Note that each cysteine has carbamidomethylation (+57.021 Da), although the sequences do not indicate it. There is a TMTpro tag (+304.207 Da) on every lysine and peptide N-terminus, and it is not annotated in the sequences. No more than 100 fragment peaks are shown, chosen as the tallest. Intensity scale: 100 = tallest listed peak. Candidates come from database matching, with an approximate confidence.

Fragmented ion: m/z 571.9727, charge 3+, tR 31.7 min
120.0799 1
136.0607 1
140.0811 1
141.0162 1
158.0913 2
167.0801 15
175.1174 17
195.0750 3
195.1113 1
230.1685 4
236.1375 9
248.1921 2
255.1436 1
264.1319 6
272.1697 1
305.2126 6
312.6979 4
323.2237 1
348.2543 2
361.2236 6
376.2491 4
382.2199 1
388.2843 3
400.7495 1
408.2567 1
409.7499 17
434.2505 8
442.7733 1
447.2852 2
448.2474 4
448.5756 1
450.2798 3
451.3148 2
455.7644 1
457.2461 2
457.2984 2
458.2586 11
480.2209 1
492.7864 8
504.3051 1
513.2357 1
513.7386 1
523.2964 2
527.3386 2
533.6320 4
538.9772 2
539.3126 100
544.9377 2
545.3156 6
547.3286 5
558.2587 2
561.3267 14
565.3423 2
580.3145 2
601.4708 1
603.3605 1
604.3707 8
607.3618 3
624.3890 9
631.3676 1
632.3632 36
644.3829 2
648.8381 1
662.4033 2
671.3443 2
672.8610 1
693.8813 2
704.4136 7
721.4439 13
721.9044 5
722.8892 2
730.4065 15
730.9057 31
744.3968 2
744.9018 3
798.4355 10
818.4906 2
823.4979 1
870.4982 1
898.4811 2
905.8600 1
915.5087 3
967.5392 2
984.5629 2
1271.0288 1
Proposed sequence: AAGGAPS[Phospho]PPPPVRR 99%
Mods: phosphorylation on S7 | Theoretical neutral mass: 1712.9048 Da | Mass error: -5.0 ppm | Backbone bonds with an ion: 10 of 13 | Protein match: TBC1 domain family member 10B (TBC1D10B, Q4KMP7) | Residues: 672-685 | Protein's organism: Homo sapiens | Precursor neutral mass: 1712.896 Da | Order not shown by the fragments: P6-S7, P11-R13
Assigned peaks: 158.0913 is y1-NH3, 175.1174 is y1, 195.1113 is internal PP, 305.2126 is intact tag, 312.6979 is y5^2, 348.2543 is a1, 361.2236 is y6^2, 376.2491 is b1, 409.7499 is y7^2, 447.2852 is b2, 450.2798 is internal PPVR, 492.7864 is y9-H3PO4^2, 504.3051 is b3, 527.3386 is y4, 539.3126 is precursor-H3PO4^3, 547.3286 is internal PPPVR, 561.3267 is b4, 604.3707 is a5, 607.3618 is y5-NH3, 624.3890 is y5, 632.3632 is b5, 644.3829 is internal PPPPVR, 704.4136 is y6-NH3, 721.4439 is y6, 798.4355 is b7-H3PO4, 818.4906 is y7, 984.5629 is y9-H3PO4

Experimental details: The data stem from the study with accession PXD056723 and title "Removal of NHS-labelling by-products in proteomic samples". Organisms in this study: Homo sapiens and Bos taurus. Sample details: strain: Expi293; material: cell line tryptic peptides; treatment: pooled quench conditions; extract: phosphopeptide enriched (Zr IMAC); pooled channels: Tris, hydroxylamine, methylamine quench. Protease used: trypsin. Precursors were fragmented using HCD; instrument: Orbitrap Ascend.